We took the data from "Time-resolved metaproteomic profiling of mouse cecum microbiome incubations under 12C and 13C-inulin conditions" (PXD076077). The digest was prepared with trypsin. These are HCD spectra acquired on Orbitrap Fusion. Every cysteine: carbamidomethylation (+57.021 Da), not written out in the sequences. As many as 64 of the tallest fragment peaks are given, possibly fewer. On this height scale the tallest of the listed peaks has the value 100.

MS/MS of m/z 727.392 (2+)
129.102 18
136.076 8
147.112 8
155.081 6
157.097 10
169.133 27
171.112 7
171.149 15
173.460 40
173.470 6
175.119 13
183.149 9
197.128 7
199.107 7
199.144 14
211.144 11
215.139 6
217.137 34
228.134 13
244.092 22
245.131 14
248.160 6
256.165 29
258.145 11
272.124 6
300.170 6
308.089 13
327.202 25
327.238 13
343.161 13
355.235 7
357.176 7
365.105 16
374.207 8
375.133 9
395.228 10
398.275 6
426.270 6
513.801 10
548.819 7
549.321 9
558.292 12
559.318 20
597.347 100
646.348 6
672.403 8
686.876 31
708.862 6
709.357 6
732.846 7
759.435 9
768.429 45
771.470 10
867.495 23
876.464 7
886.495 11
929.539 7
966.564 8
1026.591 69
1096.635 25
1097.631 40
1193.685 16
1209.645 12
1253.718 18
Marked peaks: 147.112 [y1 +K] | 248.160 [y2 +T] | 395.228 [y3 +F] | 558.292 [y4 +Y] | 768.429 [y6 +PI] | 867.495 [y7 +V] | 966.564 [y8 +V] | 1209.645 [y10 +DQ] | 245.131 [b2 +IM] | 129.102 [y1-H2O] | 217.137 [a2] | 136.076 [immonium Y]
Top hit: IMDQVVPIYFTK 99%
Molecular formula: C69H108N14O18S; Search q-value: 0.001